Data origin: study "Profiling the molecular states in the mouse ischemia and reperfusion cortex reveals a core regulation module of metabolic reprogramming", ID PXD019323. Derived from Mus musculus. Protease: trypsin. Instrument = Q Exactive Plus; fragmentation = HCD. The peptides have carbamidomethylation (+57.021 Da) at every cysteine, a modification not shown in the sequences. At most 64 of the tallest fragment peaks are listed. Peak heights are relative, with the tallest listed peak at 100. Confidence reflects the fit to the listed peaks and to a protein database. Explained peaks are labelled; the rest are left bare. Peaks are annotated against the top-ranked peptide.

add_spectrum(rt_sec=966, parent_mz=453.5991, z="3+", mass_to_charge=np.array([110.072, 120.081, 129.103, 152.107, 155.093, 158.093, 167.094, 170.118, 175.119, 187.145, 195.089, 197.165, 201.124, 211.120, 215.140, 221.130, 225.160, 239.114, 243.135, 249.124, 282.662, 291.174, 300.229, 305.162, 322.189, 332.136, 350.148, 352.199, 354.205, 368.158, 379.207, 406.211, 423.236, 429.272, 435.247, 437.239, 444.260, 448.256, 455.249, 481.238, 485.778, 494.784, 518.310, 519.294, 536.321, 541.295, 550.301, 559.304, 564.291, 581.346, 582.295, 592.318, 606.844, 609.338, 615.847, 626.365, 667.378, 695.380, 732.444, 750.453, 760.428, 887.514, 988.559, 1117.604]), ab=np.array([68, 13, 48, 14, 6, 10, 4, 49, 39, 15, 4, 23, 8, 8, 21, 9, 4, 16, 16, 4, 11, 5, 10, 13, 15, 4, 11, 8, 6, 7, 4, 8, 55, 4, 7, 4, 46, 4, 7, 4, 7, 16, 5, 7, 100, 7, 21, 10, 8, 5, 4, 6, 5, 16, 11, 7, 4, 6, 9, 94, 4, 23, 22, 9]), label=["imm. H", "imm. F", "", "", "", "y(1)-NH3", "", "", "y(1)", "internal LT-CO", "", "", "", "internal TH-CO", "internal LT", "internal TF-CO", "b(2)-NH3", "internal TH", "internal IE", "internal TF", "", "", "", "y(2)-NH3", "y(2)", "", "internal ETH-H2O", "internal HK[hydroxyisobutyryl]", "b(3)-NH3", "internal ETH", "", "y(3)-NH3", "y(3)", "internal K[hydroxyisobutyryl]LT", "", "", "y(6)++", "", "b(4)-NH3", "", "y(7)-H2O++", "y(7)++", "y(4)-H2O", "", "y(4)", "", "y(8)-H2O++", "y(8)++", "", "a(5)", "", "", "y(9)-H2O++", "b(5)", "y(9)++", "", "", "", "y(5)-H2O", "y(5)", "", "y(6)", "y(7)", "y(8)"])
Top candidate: KIETHK[hydroxyisobutyryl]LTFR
P(correct): 0.90
Modified residues: hydroxyisobutyrylation on K6; Elemental formula: C62H103N17O17; Error: +2.7 ppm; Share of listed intensity explained: 74%; Cleavages seen: 9 of 9; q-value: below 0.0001; Taxon: Mus musculus; Precursor neutral mass: 1357.775 Da